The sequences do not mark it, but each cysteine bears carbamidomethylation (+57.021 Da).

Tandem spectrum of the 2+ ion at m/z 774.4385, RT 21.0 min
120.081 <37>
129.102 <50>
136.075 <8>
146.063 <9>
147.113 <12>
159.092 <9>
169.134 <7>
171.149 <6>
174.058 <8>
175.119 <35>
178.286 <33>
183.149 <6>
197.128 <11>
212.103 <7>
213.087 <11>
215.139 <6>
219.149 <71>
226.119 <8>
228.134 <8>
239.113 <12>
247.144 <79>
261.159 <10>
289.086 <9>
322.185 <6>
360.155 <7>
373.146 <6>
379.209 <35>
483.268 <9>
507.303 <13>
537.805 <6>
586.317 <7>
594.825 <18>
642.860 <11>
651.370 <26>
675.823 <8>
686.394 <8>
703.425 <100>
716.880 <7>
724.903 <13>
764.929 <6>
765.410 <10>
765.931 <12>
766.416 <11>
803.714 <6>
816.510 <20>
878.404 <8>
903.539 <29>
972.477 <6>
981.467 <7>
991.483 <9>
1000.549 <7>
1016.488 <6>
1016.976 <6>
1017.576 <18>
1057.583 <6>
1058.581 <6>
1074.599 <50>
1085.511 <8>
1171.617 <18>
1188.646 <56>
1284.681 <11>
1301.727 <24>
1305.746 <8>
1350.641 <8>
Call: VFLNGNSLPVKGFR
Confidence: 0.99
Other contenders: none found
PTMs: none; Molecular formula: C72H114N20O18; Precursor mass error: +0.3 ppm; Bonds covered: 12 of 13; Protein match: DNA topoisomerase 2-alpha (Top2a, Q01320); Position in protein: 254-267; Protein's organism: Mus musculus; Observed mass: 1546.862 Da
Assignments:
imm. F 120.081
PV-CO internal 169.134
y1 175.119
PV internal 197.128
a2 219.149
LN internal 228.134
b2 247.144
FL internal 261.159
y2 322.185
NGNS internal 373.146
y3 379.209
y4 507.303
y10++ 537.805
y11-NH3++ 586.317
y11++ 594.825
y12-NH3++ 642.860
y12++ 651.370
y6-NH3 686.394
y6 703.425
y13++ 724.903
parent-NH3++ 765.931
y7 816.510
y8 903.539
y9-NH3 1000.549
y9 1017.576
y10-NH3 1057.583
y10-NH3 isotope 1058.581
y10 1074.599
y11-NH3 1171.617
y11 1188.646
y12 1301.727

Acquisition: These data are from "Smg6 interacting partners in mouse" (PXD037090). Species of origin: Mus musculus. Sample details: material: chromatoid body from testis; genotype: control (Smg6 floxed, Ngn3-Cre negative); extract: DDX4 immunoprecipitation (chromatoid body isolation). Digestion of the proteins employed trypsin. Instrument: LTQ Orbitrap Elite, HCD.